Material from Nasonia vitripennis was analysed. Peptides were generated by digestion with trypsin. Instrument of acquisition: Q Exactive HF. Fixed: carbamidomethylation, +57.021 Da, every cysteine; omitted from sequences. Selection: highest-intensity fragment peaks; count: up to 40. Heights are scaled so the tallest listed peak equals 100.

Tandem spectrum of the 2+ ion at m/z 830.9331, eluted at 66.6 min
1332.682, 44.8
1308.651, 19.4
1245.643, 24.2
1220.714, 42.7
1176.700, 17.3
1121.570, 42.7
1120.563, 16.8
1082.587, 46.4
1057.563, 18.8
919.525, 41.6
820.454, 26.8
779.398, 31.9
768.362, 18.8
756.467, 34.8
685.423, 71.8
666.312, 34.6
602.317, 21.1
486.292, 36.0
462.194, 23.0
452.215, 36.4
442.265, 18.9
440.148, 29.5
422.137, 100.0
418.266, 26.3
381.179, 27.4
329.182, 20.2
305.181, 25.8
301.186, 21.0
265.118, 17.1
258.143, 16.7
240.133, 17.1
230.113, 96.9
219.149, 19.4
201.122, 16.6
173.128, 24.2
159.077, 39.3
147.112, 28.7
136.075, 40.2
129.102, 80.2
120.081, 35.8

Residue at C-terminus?
Lysine (K)

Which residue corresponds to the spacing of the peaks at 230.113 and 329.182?
That is a gap of 99.069, so it matches valine (V) (residue mass 99.068).

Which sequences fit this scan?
{"SAAVSYYYAPAVITGK": "99%"}

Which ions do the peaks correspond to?
147.11 (y1) | 305.18 (y3) | 418.27 (y4) | 685.42 (y7) | 756.47 (y8) | 919.53 (y9) | 1082.59 (y10) | 1245.64 (y11) | 1332.68 (y12) | 159.08 (b2) | 230.11 (b3) | 329.18 (b4) | 129.10 (y1-H2O) | 301.19 (a4) | 240.13 (int APA) | 258.14 (int AVS) | 136.08 (imm(Y))
Looks chimeric with: EYM[Oxidation]VNNLIDVASM[Oxidation]K, 2+, precursor 829.89. Ions: 381.18 (y3) | 440.15 (b3) | 452.22 (y4) | 666.31 (y6) | 779.40 (y7) | 1120.56 (y10)